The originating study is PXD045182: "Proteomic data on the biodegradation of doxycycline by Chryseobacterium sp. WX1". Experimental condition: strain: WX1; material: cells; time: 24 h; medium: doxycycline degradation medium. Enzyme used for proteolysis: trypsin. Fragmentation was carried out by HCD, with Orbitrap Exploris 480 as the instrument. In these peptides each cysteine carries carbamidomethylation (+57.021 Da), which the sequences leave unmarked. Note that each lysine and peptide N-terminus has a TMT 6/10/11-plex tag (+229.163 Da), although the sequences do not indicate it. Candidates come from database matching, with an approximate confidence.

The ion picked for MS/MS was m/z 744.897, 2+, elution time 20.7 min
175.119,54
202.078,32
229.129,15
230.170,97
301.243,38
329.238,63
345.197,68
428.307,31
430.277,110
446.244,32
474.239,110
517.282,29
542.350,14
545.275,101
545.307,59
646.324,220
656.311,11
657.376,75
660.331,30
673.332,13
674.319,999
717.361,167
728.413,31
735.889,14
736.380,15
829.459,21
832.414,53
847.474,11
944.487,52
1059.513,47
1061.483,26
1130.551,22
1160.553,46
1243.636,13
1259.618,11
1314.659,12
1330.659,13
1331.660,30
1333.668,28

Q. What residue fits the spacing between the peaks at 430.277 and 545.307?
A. The residue mass of aspartate (D) is 115.027, which matches the gap of 115.030.

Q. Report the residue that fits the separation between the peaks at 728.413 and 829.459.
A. The peaks are 101.046 apart, matching threonine (T) with residue mass 101.048.

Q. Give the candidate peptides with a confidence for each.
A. {"VVNDATN[Deamidated]DALAR": 0.99}

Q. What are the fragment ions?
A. 175.119 y1, 229.129 y2-NH3, 230.170 cleaved tag, 301.243 a1, 329.238 b1, 428.307 b2, 430.277 y4, 542.350 b3, 545.307 y5, 657.376 b4, 660.331 y6, 728.413 b5, 735.889 precursor-H2O^2+, 736.380 precursor-NH3^2+, 829.459 b6, 832.414 y8, 944.487 b7, 1059.513 b8, 1061.483 y10, 1130.551 b9, 1160.553 y11, 1243.636 b10

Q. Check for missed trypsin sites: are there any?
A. None.